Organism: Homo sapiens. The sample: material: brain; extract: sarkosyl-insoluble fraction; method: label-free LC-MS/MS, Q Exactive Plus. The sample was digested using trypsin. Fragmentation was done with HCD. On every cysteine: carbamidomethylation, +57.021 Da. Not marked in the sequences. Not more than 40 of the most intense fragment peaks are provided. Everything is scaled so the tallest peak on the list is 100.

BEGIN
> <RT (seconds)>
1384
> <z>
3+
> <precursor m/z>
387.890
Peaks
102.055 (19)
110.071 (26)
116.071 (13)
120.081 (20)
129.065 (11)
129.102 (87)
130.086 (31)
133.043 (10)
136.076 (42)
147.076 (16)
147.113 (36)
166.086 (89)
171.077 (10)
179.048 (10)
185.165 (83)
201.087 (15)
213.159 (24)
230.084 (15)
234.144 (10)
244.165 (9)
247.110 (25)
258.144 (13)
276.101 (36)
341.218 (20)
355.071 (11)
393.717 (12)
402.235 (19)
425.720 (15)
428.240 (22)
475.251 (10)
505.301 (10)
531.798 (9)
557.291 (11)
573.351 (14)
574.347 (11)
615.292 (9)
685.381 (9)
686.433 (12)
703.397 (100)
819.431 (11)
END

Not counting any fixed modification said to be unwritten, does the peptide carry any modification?
Yes, this peptide has oxidation on M4.

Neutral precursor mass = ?
Take the m/z, subtract 1.00728, multiply what remains by 3, and you get 1160.648 Da.

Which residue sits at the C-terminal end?
Lysine (K)

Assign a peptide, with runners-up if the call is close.
VIVM[Oxidation]PTTKEK (confidence 99%)

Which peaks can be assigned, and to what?
147.11  y(1)+
505.30  y(4)+
703.40  y(6)+
425.72  y(7)++
475.25  y(8)++
531.80  y(9)++
213.16  b(2)+
129.10  y(1)-H2O+
130.09  y(1)-NH3+
258.14  y(2)-H2O+
685.38  y(6)-H2O+
185.17  a(2)+
557.29  internal PTTKE
102.06  E immonium

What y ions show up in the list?
y1, y4, y6, y7, y8 and y9.

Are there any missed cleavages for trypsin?
The peptide has 1, after K8.

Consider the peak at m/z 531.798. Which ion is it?
For m/z 531.798, the assignment is y(9)++: the last 9 residues (IVMPTTKEK), charge 2+.

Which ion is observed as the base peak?
That's y(6)+ at m/z 703.397, in other words the last 6 residues (PTTKEK), charge 1+.